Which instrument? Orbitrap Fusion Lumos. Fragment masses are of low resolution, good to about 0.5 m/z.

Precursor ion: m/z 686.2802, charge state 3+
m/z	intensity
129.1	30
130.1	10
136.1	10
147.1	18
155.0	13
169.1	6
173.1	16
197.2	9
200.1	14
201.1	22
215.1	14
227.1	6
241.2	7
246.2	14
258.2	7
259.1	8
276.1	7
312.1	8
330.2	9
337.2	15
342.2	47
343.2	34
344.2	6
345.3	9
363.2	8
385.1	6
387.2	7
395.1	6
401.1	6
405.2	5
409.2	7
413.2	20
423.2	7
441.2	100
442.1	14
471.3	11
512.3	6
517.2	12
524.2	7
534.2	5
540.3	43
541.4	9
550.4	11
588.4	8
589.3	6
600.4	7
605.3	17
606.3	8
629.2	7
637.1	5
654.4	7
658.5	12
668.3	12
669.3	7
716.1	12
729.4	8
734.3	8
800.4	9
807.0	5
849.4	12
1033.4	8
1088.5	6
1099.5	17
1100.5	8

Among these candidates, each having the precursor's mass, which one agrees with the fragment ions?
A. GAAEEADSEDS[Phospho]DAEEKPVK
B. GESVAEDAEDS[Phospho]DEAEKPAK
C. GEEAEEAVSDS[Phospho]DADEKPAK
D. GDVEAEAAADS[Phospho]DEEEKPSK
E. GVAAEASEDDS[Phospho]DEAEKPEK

A, GAAEEADSEDS[Phospho]DAEEKPVK.

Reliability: 95%
Other candidates: GAAEEADS[Phospho]EDSDAEEKPVK - 5%
Ion assignments, taking the likeliest candidate:
| m/z | ion |
|---|---|
| 129.1 | b2 |
| 147.1 | y1 |
| 200.1 | b3 |
| 246.2 | y2 |
| 343.2 | y3 |
| 441.2 | b5-NH3 |
| 442.1 | b5-NH3 isotope |
| 471.3 | y4 |
| 550.4 | y10-H3PO4++ |
| 600.4 | y5 |
| 629.2 | b12++ |
| 658.5 | y12-H3PO4++ |
| 716.1 | y13-H3PO4++ |
| 729.4 | y6 |
| 800.4 | y7 |
| 1099.5 | y10-H3PO4 |
| 1100.5 | y10-H3PO4 isotope |